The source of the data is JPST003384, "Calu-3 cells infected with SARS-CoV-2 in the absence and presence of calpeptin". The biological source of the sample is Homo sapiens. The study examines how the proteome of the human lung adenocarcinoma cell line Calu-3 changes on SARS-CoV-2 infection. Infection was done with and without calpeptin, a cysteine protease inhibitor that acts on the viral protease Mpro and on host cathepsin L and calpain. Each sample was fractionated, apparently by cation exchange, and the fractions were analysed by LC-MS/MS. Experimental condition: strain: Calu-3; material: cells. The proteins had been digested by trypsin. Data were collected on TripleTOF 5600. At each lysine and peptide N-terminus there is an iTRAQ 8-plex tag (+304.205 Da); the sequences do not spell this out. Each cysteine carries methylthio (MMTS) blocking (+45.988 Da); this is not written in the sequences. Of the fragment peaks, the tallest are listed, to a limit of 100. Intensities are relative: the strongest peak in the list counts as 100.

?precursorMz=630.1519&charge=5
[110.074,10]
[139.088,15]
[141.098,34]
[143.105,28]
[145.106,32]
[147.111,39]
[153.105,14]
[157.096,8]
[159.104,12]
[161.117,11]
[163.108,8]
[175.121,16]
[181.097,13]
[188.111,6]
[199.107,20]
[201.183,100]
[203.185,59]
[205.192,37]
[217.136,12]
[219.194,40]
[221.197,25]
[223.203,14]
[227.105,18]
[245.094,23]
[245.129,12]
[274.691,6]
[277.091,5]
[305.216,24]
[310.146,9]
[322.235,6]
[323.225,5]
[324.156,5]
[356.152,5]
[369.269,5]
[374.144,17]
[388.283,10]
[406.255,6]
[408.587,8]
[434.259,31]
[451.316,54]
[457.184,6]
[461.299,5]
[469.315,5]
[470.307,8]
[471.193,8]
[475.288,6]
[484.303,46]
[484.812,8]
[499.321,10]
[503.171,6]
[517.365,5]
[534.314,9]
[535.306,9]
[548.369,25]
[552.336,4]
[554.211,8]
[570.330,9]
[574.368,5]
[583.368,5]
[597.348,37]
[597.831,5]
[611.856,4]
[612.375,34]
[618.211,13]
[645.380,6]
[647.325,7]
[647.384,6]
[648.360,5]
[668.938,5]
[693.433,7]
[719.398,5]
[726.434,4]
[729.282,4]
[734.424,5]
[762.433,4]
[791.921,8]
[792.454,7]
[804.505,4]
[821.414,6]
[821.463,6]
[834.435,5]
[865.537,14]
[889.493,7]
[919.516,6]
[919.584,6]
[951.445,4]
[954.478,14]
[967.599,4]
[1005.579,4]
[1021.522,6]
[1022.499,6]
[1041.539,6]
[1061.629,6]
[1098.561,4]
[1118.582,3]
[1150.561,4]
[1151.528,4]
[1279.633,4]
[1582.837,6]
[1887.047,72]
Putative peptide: ETKPEPM(ox)EEDLPENKK (confidence 99%)
PTMs: oxidation on M7 | Elemental formula: C109[13C]28H228N32[15N]4O44S | Calculated monoisotopic mass: 3145.7252 Da | Mass error: -0.6 ppm | Organism: Homo sapiens | Precursor neutral mass: 3145.723 Da
Peak labels: a1 (406.255) | y5+++ (408.587) | b1 (434.259) | y1 (451.316) | b3++ (484.303) | b2 (535.306) | b5++ (597.348) | y5++ (612.375) | b7++ (719.398) | y7++ (726.434) | b3 (967.599)